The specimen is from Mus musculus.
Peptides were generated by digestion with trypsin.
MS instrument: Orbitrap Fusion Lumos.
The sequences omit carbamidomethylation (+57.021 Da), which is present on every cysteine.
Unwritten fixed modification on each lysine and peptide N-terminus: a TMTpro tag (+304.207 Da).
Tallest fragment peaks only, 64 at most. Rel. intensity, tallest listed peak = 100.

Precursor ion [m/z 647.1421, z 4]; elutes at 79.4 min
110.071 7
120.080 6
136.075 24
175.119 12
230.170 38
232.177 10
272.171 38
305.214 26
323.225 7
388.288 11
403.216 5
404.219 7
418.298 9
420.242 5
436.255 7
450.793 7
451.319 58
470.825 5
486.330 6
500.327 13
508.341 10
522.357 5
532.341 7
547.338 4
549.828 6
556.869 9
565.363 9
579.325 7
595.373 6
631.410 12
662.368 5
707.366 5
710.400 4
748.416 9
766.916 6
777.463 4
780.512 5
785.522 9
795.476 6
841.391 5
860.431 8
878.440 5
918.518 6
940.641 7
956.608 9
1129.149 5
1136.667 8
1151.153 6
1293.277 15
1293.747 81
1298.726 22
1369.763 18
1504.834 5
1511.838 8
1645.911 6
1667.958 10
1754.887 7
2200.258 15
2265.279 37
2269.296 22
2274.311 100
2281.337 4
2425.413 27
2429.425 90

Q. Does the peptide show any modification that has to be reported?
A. No, none to report.

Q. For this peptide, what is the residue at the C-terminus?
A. Lysine, written K.

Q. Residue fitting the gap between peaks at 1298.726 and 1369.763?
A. They sit 71.037 apart, and that matches alanine (A) (residue mass 71.037).

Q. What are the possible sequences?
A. MKETAEAYLGKK
Chance of being right: 99%
Close rivals: -

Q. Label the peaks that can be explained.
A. 136.075 is immonium Y; 305.214 is intact tag; 436.255 is b1; 451.319 is y1; 470.825 is y3(2+); 549.828 is b4(2+); 766.916 is b8(2+); 940.641 is y3; 1293.277 is p(2+); 1298.726 is b6; 1369.763 is b7; 1645.911 is b9